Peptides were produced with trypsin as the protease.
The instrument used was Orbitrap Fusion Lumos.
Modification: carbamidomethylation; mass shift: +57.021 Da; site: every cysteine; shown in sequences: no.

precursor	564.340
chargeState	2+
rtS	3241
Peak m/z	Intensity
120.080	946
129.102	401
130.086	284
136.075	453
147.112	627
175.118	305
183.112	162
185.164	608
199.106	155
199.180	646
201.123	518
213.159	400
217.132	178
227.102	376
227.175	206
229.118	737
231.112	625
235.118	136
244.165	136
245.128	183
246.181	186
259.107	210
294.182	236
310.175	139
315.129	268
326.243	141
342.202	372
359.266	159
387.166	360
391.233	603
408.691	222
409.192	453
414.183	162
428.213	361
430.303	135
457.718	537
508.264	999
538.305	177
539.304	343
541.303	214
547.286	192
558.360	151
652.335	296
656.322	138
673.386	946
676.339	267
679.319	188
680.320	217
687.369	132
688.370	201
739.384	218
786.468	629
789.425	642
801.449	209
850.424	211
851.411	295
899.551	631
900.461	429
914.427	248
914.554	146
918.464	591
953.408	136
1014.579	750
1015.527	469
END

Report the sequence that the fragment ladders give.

The 2+ precursor ion, m/z 564.340, has neutral mass 1126.665 Da.

The y ladder begins at 19.018 (water plus a proton) and is read from the C-terminus:
y1 147.112: +128.094 = K
y2 246.181: +99.069 = V
y3 359.266: +113.085 = L/I
y4 430.303: +71.037 = A
y5 558.360: +128.057 = Q
y6 673.386: +115.026 = D
y7 786.468: +113.082 = L/I
y8 899.551: +113.083 = L/I
y9 1014.579: +115.028 = D
End of the y ladder to MH+: 113.09 = L/I

b series, N-terminal residue first, counted from a proton (1.007):
b2 229.118: +228.111 = a gap that may be D + L/I, or E + V, or M + P (this step gives no order)
b3 342.202: +113.084 = L/I

Result: IDLIDQALVK, 1126.660 Da (calculated). The ladders do not distinguish L from I.

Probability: 99%
Explained peaks: 129.102 = y1-H2O, 130.086 = y1-NH3, 147.112 = y1, 201.123 = a2, 229.118 = b2, 246.181 = y2, 315.129 = internal DQA, 342.202 = b3, 359.266 = y3, 428.213 = internal IDQA, 430.303 = y4, 558.360 = y5, 673.386 = y6, 786.468 = y7, 899.551 = y8, 1014.579 = y9